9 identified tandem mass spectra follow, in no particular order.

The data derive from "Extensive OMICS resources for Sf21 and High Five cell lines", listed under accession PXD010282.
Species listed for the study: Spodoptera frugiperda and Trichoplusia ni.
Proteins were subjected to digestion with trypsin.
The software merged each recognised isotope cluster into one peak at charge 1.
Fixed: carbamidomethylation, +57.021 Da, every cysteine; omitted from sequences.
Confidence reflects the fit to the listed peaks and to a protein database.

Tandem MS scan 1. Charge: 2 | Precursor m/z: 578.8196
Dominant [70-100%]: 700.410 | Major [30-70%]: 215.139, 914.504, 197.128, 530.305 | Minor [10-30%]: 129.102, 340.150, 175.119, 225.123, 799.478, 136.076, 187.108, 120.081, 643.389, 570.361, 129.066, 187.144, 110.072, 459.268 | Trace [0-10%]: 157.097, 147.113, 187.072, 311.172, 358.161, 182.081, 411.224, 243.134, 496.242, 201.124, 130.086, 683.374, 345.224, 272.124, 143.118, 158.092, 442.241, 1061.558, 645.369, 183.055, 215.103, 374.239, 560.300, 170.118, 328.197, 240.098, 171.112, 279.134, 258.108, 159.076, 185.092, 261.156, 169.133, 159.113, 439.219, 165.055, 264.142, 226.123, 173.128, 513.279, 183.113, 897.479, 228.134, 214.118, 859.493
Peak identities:
y1 +R	175.12
y3 +GI	345.22
y4 +N	459.27
y5 +A	530.31
y6 +L	643.39
y7 +G	700.41
y8 +V	799.48
y9 +D	914.50
b2 +EI	243.13
b3 +D	358.16
y1-17	158.09
y3-17	328.20
y4-17	442.24
y5-17	513.28
y9-17	897.48
b2-18	225.12
b3-18	340.15
b4-18	439.22
b5-18	496.24
a2	215.14
int VG-28	129.10
int GL-28	143.12
int VG	157.10
int GL	171.11
int DV-28	187.11
int DV	215.10
int DVG	272.12
Candidate: EIDVGLANGIR
Confidence: confident, 99%
Modifications: none
Monoisotopic mass: 1155.6248 Da
Cleavages seen: 8 of 10
Observed mass: 1155.625 Da
Order not fixed by the main ion series: E1-I2, G9-I10

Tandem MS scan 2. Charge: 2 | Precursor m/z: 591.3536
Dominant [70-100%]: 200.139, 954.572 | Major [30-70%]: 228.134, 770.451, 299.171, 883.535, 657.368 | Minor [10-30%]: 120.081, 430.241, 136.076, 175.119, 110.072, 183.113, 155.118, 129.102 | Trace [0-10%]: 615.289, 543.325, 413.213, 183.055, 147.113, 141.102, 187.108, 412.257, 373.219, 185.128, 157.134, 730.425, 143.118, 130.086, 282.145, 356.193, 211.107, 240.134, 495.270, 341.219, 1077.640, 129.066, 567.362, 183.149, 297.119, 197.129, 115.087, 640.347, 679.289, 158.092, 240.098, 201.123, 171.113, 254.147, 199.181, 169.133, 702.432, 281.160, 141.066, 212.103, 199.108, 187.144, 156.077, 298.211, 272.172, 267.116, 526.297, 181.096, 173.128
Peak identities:
y1 +R	175.12
y3 +PT	373.22
y4 +G	430.24
y5 +I	543.33
y6 +N	657.37
y7 +L	770.45
y8 +L	883.54
y9 +A	954.57
b2 +NI	228.13
b3 +A	299.17
b4 +L	412.26
y1-17	158.09
y3-17	356.19
y4-17	413.21
y5-17	526.30
y6-17	640.35
b2-17	211.11
b3-18	281.16
b3-17	282.15
a2	200.14
int IG-28	143.12
int IA-28	157.13
int IG	171.11
int PT-18	181.10
int IA	185.13
int PT	199.11
int IAL	298.21
int LLN	341.22
Candidate: NIALLNIGPTR
Confidence: confident, 99%
Modifications: none
Monoisotopic mass: 1180.6928 Da
Cleavages seen: 8 of 10
Observed mass: 1180.693 Da
Order not fixed by the main ion series: N1-I2, P9-T10

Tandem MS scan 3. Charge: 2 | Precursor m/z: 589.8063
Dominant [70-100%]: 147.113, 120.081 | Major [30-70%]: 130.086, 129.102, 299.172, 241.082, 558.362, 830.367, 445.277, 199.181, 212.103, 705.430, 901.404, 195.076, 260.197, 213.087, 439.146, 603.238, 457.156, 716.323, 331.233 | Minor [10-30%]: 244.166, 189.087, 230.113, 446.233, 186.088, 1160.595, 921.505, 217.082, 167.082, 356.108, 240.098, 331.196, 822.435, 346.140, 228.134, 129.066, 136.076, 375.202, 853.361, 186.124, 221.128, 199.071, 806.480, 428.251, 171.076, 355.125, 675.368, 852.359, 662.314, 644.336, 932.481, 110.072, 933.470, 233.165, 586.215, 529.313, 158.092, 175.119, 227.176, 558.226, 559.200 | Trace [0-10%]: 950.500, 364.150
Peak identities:
y1 +K	147.11
y2 +I	260.20
y3 +A	331.23
y4 +N	445.28
y5 +I	558.36
y6 +F	705.43
y7 +T	806.48
y8 +D	921.51
y1-18	129.10
y1-17	130.09
y4-17	428.25
b2-18	240.10
b2-17	241.08
b3-18	355.13
b3-17	356.11
b4-17	457.16
b5-18	603.24
b6-18	716.32
b7-18	830.37
b8-18	901.40
a2	230.11
int NA-28	158.09
int NA	186.09
int DT-28	189.09
int DT-18	199.07
int DT	217.08
int IN	228.13
int INA	299.17
int DTF-18	346.14
int DTF	364.15
int FIN	375.20
imm F	120.08
Candidate: QEDTFINAIK
Confidence: confident, 99%
Modifications: none
Monoisotopic mass: 1177.5979 Da
Cleavages seen: 8 of 9
Observed mass: 1177.598 Da
Order not fixed by the main ion series: Q1-E2

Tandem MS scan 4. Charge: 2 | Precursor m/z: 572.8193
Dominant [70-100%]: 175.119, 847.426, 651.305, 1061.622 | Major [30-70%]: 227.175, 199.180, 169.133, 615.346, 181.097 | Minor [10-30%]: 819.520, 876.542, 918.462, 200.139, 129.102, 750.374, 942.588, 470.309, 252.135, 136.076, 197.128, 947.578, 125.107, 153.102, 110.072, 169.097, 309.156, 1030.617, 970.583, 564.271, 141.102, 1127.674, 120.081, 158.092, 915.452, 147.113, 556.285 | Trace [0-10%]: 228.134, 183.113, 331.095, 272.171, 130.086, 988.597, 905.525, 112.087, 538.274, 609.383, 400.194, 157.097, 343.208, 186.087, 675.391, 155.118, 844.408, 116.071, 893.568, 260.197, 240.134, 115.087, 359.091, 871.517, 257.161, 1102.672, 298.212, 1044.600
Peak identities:
y1 +R	175.12
y6	564.27
y7 +S	651.31
y8 +V	750.37
y9 +P	847.43
y10 +A	918.46
b2 +LL	227.18
b3 +A	298.21
y1-17	158.09
a2	199.18
imm R-17	112.09
Candidate: LLAPVSGGSTSR
Confidence: confident, 99%
Modifications: none
Monoisotopic mass: 1143.6248 Da
Cleavages seen: 6 of 11
Observed mass: 1143.624 Da
Order not fixed by the main ion series: G7-S11

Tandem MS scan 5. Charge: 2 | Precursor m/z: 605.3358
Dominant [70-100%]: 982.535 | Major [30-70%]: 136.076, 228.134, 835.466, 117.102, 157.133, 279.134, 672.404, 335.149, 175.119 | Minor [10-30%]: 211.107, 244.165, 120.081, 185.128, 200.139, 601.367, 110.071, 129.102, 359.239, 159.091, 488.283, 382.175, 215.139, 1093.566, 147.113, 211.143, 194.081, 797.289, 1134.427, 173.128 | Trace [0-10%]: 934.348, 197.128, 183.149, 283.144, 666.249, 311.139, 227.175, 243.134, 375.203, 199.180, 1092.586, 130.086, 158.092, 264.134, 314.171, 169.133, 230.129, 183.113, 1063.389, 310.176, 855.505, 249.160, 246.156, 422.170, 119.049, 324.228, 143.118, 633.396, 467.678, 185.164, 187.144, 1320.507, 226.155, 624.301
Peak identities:
y1 +R	175.12
y2 +A	246.16
y3 +I	359.24
y4 +E	488.28
y5 +I	601.37
y6 +A	672.40
y7 +Y	835.47
y8 +F	982.54
b2 +VQ	228.13
b3 +F	375.20
y1-17	158.09
y9-18	1092.59
y9-17	1093.57
b2-17	211.11
a2	200.14
int AI-28	157.13
int AI	185.13
int IE-28	215.14
int IE	243.13
int FY-28	283.14
int FY	311.14
int AIE	314.17
int FYA	382.18
imm F	120.08
imm Y	136.08
Candidate: VQFYAIEIAR
Confidence: confident, 99%
Modifications: none
Monoisotopic mass: 1208.6554 Da
Cleavages seen: 8 of 9
Observed mass: 1208.657 Da
Order not fixed by the main ion series: V1-Q2

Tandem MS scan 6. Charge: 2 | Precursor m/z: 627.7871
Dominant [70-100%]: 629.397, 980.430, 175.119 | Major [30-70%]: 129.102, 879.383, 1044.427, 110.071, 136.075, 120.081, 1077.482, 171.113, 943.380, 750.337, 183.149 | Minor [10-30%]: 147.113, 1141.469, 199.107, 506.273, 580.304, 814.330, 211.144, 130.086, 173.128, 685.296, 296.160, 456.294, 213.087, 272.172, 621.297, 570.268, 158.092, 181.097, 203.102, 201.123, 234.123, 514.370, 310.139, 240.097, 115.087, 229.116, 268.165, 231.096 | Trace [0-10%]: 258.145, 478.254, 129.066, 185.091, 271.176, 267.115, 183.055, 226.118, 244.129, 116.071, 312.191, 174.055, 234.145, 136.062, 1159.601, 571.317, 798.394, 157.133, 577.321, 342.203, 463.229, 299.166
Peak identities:
y1 +R	175.12
y6	814.33
y7 +E	943.38
y8 +T	1044.43
y9 +P	1141.47
b2 +LP	211.14
b3 +T	312.19
b5 +EE	570.27
b6 +D	685.30
y1-17	158.09
y4-64	506.27
y5-64	621.30
y6-64	750.34
y7-64	879.38
y8-64	980.43
y9-64	1077.48
a2	183.15
imm F	120.08
Candidate: LPTEEDTM(+15.99)FR
Confidence: confident, 99%
Modifications: oxidation on M8
Monoisotopic mass: 1253.5598 Da
Cleavages seen: 7 of 9
Observed mass: 1253.560 Da
Order not fixed by the main ion series: T7-F9

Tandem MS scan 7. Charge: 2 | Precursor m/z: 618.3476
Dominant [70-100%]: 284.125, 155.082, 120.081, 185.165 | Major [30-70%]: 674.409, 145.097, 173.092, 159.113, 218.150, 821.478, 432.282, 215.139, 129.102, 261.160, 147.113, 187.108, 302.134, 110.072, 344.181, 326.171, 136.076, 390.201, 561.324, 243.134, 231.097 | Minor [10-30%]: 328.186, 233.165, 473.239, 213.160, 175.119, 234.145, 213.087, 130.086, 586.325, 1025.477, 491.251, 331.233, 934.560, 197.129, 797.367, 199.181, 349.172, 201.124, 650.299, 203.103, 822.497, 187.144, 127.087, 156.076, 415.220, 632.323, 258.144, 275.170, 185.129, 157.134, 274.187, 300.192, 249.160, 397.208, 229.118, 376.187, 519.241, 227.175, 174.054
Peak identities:
y1 +K	147.11
y2 +A	218.15
y3 +I	331.23
y4 +T	432.28
y5 +E	561.32
y6 +L	674.41
y7 +F	821.48
y8 +L	934.56
b2 +AT	173.09
b3 +E	302.13
b4 +L	415.22
y1-18	129.10
y1-17	130.09
y2-17	201.12
b2-18	155.08
b3-18	284.13
b4-18	397.21
a2	145.10
int IA-28	157.13
int IA	185.13
int TI-28	187.14
int TI-18	197.13
int TE-28	203.10
int TE-18	213.09
int TI	215.14
int TE	231.10
int LF-28	233.17
int EL	243.13
int LF	261.16
int TEL-18	326.17
int TEL	344.18
int ELF	390.20
int TELF	491.25
imm F	120.08
Candidate: ATELFLETIAK
Confidence: confident, 99%
Modifications: none
Monoisotopic mass: 1234.6809 Da
Cleavages seen: 9 of 10
Observed mass: 1234.681 Da
Order not fixed by the main ion series: A1-T2

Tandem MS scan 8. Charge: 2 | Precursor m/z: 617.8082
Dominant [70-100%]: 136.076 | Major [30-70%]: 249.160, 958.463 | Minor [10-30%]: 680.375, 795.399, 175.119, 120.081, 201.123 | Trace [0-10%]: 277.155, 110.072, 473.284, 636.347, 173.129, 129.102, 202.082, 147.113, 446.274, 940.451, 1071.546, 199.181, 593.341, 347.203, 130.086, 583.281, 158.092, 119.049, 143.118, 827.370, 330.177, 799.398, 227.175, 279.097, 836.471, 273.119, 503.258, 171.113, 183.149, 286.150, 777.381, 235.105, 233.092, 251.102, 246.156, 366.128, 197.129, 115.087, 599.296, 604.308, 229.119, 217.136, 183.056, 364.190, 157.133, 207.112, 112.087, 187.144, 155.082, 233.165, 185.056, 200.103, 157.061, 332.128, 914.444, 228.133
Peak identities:
y1 +R	175.12
y2 +A	246.16
y3 +T	347.20
y4 +V	446.27
y5 +F	593.34
y6 +S	680.38
y7 +D	795.40
y8 +Y	958.46
y9 +L	1071.55
b2 +YL	277.16
y1-17	158.09
y3-17	330.18
y8-18	940.45
a2	249.16
int VT-28	173.13
int VT	201.12
int YD-28	251.10
int YD	279.10
int YDS	366.13
imm R-17	112.09
imm F	120.08
imm Y	136.08
Candidate: YLYDSFVTAR
Confidence: confident, 99%
Modifications: none
Monoisotopic mass: 1233.6030 Da
Cleavages seen: 9 of 9
Observed mass: 1233.602 Da
Order not fixed by the main ion series: none

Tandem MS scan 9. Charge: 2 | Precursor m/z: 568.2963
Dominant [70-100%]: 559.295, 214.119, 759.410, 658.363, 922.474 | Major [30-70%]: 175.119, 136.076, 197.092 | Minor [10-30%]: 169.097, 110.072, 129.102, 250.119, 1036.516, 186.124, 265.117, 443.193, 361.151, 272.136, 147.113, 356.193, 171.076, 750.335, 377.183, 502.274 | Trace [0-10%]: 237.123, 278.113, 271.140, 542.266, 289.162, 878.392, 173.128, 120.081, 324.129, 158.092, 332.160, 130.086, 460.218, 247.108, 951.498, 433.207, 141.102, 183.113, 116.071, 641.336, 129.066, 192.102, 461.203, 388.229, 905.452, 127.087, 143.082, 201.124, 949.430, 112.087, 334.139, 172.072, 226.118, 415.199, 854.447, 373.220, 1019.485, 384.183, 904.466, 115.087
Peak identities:
y1 +R	175.12
y2 +N	289.16
y3 +V	388.23
y4 +N	502.27
y5 +G	559.30
y6 +V	658.36
y7 +T	759.41
y8 +Y	922.47
y9 +N	1036.52
b2 +VN	214.12
b3 +Y	377.18
y1-17	158.09
y2-17	272.14
y5-17	542.27
y6-17	641.34
y8-18	904.47
y8-17	905.45
y9-17	1019.49
b2-17	197.09
b4-18	460.22
b4-17	461.20
a2	186.12
int GN	172.07
int TV-28	173.13
int TV-18	183.11
int TV	201.12
int YT-28	237.12
int YT-18	247.11
int NY-28	250.12
int YT	265.12
int VGN	271.14
int NY	278.11
imm R-17	112.09
imm Y	136.08
Candidate: VNYTVGNVNR
Confidence: confident, 99%
Modifications: none
Monoisotopic mass: 1134.5782 Da
Cleavages seen: 9 of 9
Observed mass: 1134.578 Da
Order not fixed by the main ion series: none